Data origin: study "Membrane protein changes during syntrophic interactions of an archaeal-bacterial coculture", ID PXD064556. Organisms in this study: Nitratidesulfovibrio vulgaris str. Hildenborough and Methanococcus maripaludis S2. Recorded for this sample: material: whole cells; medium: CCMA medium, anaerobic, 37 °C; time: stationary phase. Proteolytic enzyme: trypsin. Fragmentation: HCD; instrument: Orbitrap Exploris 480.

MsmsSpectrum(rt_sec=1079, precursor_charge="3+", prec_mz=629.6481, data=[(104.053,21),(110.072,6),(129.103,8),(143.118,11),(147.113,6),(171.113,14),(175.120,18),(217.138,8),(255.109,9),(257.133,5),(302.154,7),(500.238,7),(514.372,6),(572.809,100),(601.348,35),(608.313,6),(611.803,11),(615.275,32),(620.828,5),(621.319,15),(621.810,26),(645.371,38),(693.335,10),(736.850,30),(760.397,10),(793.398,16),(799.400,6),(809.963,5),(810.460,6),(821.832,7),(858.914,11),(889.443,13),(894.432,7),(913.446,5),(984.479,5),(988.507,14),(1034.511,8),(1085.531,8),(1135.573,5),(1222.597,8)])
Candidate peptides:
#1 VAMLSYSTGSSGKGADVEK - 0.99
Elemental formula: C79H131N21O30S; Share of listed intensity explained: 30%; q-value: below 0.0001; Protein: Phosphate acetyltransferase (pta, Q726S7); Precursor neutral mass: 1885.922 Da
Fragment matches: imm(M) = 104.053 | y1-H2O = 129.103 | a2 = 143.118 | y1 = 147.113 | b2 = 171.113 | b3 = 302.154 | y13++ = 611.803 | y14++ = 693.335 | y15++ = 736.850 | y16++ = 793.398 | y17++ = 858.914 | y18++ = 894.432 | y11 = 1034.511 | y12 = 1135.573 | y13 = 1222.597
Further peaks fit a co-eluting peptide: DRVEDALNATR [z=2] - y1 = 175.120 | b5 = 615.275 | y6 = 645.371 | y7 = 760.397 | b7 = 799.400 | y8 = 889.443 | b8 = 913.446 | b9 = 984.479 | y9 = 988.507 | b10 = 1085.531